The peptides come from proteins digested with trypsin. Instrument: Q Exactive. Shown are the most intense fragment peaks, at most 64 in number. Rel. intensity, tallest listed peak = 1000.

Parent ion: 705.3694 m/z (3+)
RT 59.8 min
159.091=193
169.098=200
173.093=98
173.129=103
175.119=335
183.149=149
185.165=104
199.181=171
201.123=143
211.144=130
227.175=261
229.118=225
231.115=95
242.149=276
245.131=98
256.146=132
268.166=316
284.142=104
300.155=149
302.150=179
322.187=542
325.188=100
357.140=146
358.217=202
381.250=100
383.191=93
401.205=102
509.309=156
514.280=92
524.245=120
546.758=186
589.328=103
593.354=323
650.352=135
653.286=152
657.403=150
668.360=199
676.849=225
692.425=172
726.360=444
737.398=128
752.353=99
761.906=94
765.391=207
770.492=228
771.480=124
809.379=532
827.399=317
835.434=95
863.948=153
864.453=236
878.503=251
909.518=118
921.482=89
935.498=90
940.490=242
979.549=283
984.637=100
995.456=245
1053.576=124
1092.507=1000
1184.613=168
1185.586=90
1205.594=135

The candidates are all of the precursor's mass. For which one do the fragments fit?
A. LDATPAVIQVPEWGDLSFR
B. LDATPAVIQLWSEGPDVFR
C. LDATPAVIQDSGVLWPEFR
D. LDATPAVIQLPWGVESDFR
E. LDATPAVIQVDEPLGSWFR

(D)
The b and y ions that match come to 8 for A, 10 for B, 8 for C, 14 for D and 9 for E.

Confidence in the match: 0.99
Peaks accounted for: 175.12 [y1 +R], 322.19 [y2 +F], 524.25 [y4 +SD], 653.29 [y5 +E], 752.35 [y6 +V], 809.38 [y7 +G], 995.46 [y8 +W], 1092.51 [y9 +P], 546.76 [y9^2], 1205.59 [y10 +L], 229.12 [b2 +LD], 300.16 [b3 +A], 401.21 [b4 +T], 668.36 [b7 +PAV], 383.19 [b4-H2O], 650.35 [b7-H2O], 201.12 [a2], 268.17 [PAV internal], 381.25 [PAVI internal], 509.31 [PAVIQ internal], 159.09 [Imm-W]